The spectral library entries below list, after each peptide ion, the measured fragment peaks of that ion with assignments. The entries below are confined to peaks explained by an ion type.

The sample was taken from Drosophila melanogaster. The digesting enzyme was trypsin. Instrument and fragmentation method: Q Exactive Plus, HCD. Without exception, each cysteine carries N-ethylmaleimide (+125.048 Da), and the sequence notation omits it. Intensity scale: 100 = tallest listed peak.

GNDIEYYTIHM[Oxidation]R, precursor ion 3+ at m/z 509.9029
<peaks>
136.076 [100] imm. Y
287.099 [66] b3
172.072 [63] b2
459.213 [59] y3
564.761 [57] y8++
673.344 [57] y5
555.756 [54] y8-H2O++
500.240 [47] y7++
609.347 [44] y5-CH4SO
836.409 [44] y6
418.708 [40] y6++
155.045 [39] b2-NH3
572.298 [33] y4
772.411 [32] y6-CH4SO
395.216 [31] y3-CH4SO
270.072 [30] b3-NH3
678.817 [26] y10++
358.161 [22] DIE internal
999.472 [21] y7
532.763 [20] y8-CH4SO++
386.711 [19] y6-CH4SO++
508.299 [19] y4-CH4SO
322.155 [18] y2
337.176 [16] y5++
269.088 [16] b3-H2O
175.119 [16] y1
935.471 [14] y7-CH4SO
621.305 [13] y9++
468.241 [11] y7-CH4SO++
</peaks>
Chance of being right: 99%

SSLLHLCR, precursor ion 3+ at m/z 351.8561
<peaks>
327.163 [100] y4++
86.097 [77] imm. L/I
383.705 [47] y5++
653.319 [46] y4
147.077 [36] a2
516.261 [32] y3
110.072 [32] imm. H
483.764 [31] y7++
173.129 [29] SL-CO internal
440.248 [22] y6++
201.124 [20] SL internal
766.403 [18] y5
175.072 [17] b2
199.181 [16] LL-CO internal
403.176 [12] y2
175.119 [10] y1
251.150 [9] LH internal
364.235 [7] LLH internal
474.758 [5] y7-H2O++
223.155 [5] LH-CO internal
345.852 [3] p-H2O+++
227.176 [3] LL internal
183.113 [3] SL-H2O internal
</peaks>
Chance of being right: 99%